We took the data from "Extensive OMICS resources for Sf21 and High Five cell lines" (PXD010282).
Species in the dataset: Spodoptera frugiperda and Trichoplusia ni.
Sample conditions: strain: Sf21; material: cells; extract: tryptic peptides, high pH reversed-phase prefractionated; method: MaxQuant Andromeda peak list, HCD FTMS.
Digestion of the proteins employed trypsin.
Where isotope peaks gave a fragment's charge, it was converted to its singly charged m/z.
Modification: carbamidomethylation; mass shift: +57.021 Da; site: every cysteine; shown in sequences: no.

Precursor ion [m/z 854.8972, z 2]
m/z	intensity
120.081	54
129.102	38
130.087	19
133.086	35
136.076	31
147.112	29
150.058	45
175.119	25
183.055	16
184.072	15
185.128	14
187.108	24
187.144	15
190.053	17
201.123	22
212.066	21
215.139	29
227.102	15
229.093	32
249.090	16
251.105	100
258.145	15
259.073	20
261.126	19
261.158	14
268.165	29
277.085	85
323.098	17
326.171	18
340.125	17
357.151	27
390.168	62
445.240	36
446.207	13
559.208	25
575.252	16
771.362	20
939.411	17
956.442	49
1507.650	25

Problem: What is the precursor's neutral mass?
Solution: Taking the proton mass 1.00728 off the m/z and then multiplying by 2 gives 1707.780 Da.

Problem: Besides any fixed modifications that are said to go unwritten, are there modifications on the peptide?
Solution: Yes, the peptide is modified: oxidation on M11.

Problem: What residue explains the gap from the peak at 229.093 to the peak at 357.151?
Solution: The peaks are 128.058 apart, matching glutamine (Q) with residue mass 128.059.

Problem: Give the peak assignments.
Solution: y1 (150.058); y2 (251.105); b2 (229.093); b3 (357.151); b5 (559.208); b7 (771.362); b9 (956.442); b2-NH3 (212.066); b3-NH3 (340.125); b9-NH3 (939.411); int(IM(ox)E) (390.168); int(NAIM(ox)) (446.207)

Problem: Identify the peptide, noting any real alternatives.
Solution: NNQSDIVNAIM(ox)ELTM [0.99]

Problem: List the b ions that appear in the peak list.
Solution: b2, b3, b5, b7 and b9.

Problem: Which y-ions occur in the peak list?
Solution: y1 and y2.

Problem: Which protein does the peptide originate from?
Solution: Nascent polypeptide-associated complex subunit alpha (LOC118280025, A0A2H1W3F3, Spodoptera frugiperda), residues 197 to 211 (other genes whose proteins hold it: 1).